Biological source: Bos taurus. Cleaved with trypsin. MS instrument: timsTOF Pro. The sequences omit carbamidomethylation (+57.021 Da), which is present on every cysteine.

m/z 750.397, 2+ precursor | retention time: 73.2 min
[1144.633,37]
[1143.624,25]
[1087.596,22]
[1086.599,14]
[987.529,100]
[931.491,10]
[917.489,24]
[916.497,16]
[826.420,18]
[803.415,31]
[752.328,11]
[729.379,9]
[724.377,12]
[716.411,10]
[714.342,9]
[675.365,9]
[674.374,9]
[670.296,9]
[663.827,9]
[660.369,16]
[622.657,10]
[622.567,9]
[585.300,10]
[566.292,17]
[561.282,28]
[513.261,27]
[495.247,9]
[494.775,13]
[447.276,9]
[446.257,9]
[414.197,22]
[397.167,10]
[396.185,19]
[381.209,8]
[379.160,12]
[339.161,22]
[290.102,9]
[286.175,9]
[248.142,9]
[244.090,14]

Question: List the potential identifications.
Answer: ENLGVALEIDGLEK 0.99

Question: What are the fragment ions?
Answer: {"b2+": 244.090, "b3-H2O+": 339.161, "b4-H2O+": 396.185, "b4-NH3+": 397.167, "b4+": 414.197, "y4+": 446.257, "b5-H2O+": 495.247, "b5+": 513.261, "y5+": 561.282, "b6-H2O+": 566.292, "y6+": 674.374, "y7+": 803.415, "b8+": 826.420, "y8+": 916.497, "y9+": 987.529, "y10+": 1086.599, "y11+": 1143.624}

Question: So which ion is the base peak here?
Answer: The peak at m/z 987.529 comes from y9+, that is, the last 9 residues (ALEIDGLEK), charge 1+.

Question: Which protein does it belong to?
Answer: Coiled-coil domain-containing protein 167 (CCDC167, A1A4P9), residues 7 to 20.

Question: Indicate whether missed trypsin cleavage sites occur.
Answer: Zero missed sites.